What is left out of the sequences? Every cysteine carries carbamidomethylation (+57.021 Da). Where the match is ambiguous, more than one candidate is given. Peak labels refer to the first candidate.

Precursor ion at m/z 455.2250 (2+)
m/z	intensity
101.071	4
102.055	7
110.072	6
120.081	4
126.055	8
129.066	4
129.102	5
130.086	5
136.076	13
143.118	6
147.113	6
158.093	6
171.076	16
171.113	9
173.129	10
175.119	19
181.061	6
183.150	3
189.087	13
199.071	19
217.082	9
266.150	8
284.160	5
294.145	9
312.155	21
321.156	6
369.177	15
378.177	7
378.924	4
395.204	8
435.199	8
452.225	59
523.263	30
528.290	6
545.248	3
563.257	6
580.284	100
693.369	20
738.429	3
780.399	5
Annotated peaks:
mz,ion
101.071,GA-CO internal
102.055,a1
129.066,GA internal
136.076,imm Y
143.118,LG-CO internal
158.093,y1-NH3
171.113,LG internal
175.119,y1
189.087,a2
199.071,b2-H2O
217.082,b2
312.155,b3-H2O
321.156,y2-NH3
369.177,b4-H2O
378.177,y3-NH3
395.204,y3
435.199,y4-NH3
452.225,y4
523.263,y5
563.257,y6-NH3
580.284,y6
693.369,y7
780.399,y8
Sequence: ESLGAGGYR
Posterior probability: 99%
Other candidates: nothing close
Modified residues: none; Formula: C38H60N12O14; Bonds covered: 7 of 8; Organism: Homo sapiens; Observed mass: 908.435 Da; Termini: one end was not made by the enzyme

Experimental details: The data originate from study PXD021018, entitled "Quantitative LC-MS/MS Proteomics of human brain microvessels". The specimen is from Homo sapiens. Recorded for this sample: material: brain microvessels; extract: tryptic peptides (FASP). The digestion used trypsin. Which instrument and fragmentation? Q Exactive HF and HCD.